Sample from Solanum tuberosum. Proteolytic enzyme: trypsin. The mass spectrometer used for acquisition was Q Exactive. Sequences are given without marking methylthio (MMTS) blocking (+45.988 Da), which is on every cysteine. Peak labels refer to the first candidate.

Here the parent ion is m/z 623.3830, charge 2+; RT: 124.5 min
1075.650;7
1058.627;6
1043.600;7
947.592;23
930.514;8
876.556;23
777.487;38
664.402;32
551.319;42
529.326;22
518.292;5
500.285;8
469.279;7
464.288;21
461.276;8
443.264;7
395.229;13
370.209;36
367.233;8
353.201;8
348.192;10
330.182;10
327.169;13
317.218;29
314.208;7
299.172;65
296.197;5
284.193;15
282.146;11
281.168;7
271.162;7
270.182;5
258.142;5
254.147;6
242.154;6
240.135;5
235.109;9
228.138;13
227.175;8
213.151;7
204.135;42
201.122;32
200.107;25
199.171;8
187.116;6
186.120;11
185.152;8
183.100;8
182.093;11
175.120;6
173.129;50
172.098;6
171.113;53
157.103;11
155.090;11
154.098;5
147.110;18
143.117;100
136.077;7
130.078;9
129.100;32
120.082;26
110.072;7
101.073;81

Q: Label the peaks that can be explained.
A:
- y2, 204.14
- y3, 317.22
- y4, 464.29
- y5, 551.32
- y6, 664.40
- y7, 777.49
- y8, 876.56
- y9, 947.59
- y10, 1075.65
- b2, 171.11
- b3, 299.17
- b4, 370.21
- b5, 469.28
- y10-NH3, 1058.63
- y10-H2O(2+), 529.33
- b3-NH3, 282.15
- a2, 143.12
- int(LS-CO), 173.13
- int(LS), 201.12
- int(LL), 227.18
- int(SF), 235.11
- int(LLS-H2O), 296.20
- int(LLS), 314.21
- int(LSF-H2O), 330.18
- int(LSF), 348.19
- int(LLSF), 461.28
- F immonium, 120.08

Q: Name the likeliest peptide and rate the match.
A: AVQAVLLSFLGK, 0.99